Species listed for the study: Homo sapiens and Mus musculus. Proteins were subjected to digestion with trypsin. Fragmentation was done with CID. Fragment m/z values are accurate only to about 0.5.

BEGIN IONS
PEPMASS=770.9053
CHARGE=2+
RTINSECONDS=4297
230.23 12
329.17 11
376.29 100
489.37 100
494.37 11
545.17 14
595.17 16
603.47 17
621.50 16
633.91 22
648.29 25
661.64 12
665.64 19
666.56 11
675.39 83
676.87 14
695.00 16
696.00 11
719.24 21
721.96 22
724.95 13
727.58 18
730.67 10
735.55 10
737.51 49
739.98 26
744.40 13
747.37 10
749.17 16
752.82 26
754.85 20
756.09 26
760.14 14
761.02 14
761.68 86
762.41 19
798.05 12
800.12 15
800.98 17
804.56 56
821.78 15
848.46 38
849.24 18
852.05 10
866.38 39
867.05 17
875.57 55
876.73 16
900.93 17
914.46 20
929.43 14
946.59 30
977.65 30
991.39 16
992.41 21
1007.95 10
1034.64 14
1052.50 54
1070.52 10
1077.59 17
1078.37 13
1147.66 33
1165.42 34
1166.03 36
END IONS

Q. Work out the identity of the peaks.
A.
- 376.29: y1 +K(+229.16)
- 489.37: y2 +L
- 675.39: y3 +W
- 804.56: y4 +E
- 875.57: y5 +A
- 946.59: y6 +A
- 1077.59: y7 +M
- 603.47: y8²⁺ +Q
- 676.87: y9²⁺ +F
- 866.38: b8
- 1052.50: b9 +W
- 1165.42: b10 +L
- 648.29: b6-H2O
- 848.46: b8-H2O
- 761.68: precursor-H2O²⁺
- 876.73: y5 M+1

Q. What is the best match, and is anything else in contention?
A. TSFQMAAEWLK(+229.16) (confidence 99%)